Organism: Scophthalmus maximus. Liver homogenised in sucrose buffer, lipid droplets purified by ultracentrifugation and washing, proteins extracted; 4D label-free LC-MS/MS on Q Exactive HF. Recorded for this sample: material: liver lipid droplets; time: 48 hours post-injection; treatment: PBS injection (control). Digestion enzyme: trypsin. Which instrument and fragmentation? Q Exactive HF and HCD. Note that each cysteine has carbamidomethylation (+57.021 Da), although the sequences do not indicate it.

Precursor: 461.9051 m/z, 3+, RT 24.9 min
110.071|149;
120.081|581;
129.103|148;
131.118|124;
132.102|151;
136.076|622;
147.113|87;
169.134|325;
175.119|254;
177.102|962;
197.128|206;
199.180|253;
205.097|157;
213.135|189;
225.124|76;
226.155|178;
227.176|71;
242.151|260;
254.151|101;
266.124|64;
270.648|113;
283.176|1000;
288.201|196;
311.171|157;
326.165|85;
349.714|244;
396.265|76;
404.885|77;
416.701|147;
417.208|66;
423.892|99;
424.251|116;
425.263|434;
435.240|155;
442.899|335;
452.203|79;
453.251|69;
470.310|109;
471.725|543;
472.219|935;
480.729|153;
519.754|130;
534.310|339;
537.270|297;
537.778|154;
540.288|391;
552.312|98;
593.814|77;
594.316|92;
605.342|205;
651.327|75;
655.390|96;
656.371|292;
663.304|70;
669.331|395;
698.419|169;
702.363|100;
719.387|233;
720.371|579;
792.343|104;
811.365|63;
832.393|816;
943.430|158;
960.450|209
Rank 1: GGT[-18.0106]LIQYEDHLR (prob. 0.85); alternatively something unlisted (prob. 0.15)
Molecular formula: C61H94N18O19 | Matched intensity: 61% | Cleavages seen: 11 of 11 | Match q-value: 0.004
Fragment annotation: y_1 (175.119), y_2 (288.201), y_3 (425.263), y_3²⁺ (213.135), y_4 (540.288), y_4²⁺ (270.648), y_5 (669.331), y_6 (832.393), y_6²⁺ (416.701), y_7 (960.450), y_7²⁺ (480.729), y_8²⁺ (537.270), y_9²⁺ (593.814), y_10³⁺ (423.892), y_11³⁺ (442.899), b_4 (311.171), b_5 (424.251), b_6 (552.312), y_5-H2O (651.327), y_5-H2O²⁺ (326.165), y_7-NH3 (943.430), y_7-H2O²⁺ (471.725), y_7-NH3²⁺ (472.219), a_4 (283.176), internal T[-18.0106]L-CO (169.134), internal T[-18.0106]L (197.128), internal LI-CO (199.180), internal LI (227.176), internal IQ (242.151), internal GT[-18.0106]L (254.151), imm H (110.071), imm Y (136.076), y_9²⁺ M+1 (594.316)